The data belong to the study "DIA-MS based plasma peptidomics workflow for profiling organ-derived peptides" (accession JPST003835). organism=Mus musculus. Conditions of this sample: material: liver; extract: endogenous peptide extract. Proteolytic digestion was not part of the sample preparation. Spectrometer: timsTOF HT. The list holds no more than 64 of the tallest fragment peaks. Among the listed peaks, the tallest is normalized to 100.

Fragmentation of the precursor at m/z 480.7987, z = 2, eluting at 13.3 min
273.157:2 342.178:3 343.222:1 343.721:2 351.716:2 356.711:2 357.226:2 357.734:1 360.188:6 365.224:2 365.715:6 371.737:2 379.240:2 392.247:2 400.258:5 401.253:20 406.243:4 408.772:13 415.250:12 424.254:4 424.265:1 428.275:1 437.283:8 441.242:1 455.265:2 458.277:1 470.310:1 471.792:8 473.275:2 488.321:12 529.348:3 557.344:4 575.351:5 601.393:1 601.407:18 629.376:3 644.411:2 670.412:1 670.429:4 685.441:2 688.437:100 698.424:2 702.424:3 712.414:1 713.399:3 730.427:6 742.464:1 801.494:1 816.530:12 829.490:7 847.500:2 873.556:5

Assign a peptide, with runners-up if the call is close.
SGKSIRTVL
Est. probability: 99%

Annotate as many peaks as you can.
- 273.157: b3
- 342.178: b4-H2O
- 356.711: b7-H2O 2+
- 357.226: internal-SIR
- 360.188: b4
- 365.715: b7 2+
- 400.258: y7-NH3 2+
- 406.243: b8-H2O 2+
- 408.772: y7 2+
- 415.250: b8 2+
- 428.275: y8-H2O 2+
- 437.283: y8 2+
- 455.265: b5-H2O
- 458.277: internal-SIRT
- 470.310: y4-H2O
- 471.792: prec-H2O 2+
- 473.275: b5
- 488.321: y4
- 601.407: y5
- 629.376: b6
- 670.429: y6-H2O
- 688.437: y6
- 702.424: a7
- 712.414: b7-H2O
- 713.399: b7-NH3
- 730.427: b7
- 801.494: a8
- 816.530: y7
- 829.490: b8
- 873.556: y8

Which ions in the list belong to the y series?
y4, y5, y6, y7 and y8.

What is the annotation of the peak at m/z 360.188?
The annotation at m/z 360.188 is b4, which stands for the first 4 residues (SGKS), charge 1+.